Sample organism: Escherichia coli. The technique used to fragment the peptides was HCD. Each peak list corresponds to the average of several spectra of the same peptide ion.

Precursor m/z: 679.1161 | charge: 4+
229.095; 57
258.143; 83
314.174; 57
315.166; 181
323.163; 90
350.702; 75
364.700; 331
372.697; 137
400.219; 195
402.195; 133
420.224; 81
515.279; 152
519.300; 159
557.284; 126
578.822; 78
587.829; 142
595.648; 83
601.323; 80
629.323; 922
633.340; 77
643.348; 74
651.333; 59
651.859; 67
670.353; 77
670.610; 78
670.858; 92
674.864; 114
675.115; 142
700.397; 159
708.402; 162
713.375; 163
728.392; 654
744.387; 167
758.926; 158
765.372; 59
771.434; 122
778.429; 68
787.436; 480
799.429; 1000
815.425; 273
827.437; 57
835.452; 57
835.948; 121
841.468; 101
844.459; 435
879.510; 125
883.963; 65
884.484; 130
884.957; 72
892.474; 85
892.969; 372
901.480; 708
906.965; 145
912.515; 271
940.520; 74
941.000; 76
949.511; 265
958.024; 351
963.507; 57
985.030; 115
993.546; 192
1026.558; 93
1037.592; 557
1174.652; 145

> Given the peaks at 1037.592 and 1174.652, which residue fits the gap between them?
Gap: 137.060 | Match: histidine (H) | Residue mass: 137.059

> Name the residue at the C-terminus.
Arginine, written R.

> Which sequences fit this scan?
RNMINVALNNGTLQHPVKGVHTGSR
Confidence in the match: secure, 99%
Close rivals: -

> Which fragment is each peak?
int NN 229.095, b_4^2+ 258.143, b_5^2+ 315.166, b_6^2+ 364.700, b_7^2+ 400.219, b_3 402.195, y_4 420.224, b_4 515.279, y_10^2+ 519.300, y_5 557.284, y_11-18^2+ 578.822, y_11^2+ 587.829, y_17^3+ 601.323, b_5 629.323, y_12-17^2+ 643.348, y_12^2+ 651.859, precursor-17^4+ 674.864, precursor-17^4+ 13C 675.115, a_6 700.397, y_13^2+ 708.402, y_7 713.375, b_6 728.392, y_14^2+ 758.926, y_22^3+ 771.434, y_15-18^2+ 778.429, y_15^2+ 787.436, b_7 799.429, y_16-18^2+ 835.452, y_16-17^2+ 835.948, y_8 841.468, y_16^2+ 844.459, y_17-18^2+ 892.474, y_17-17^2+ 892.969, y_17^2+ 901.480, b_8 912.515, y_18-17^2+ 949.511, y_18^2+ 958.024, y_19-17^2+ 985.030, y_19^2+ 993.546, b_9 1026.558, y_10 1037.592, y_11 1174.652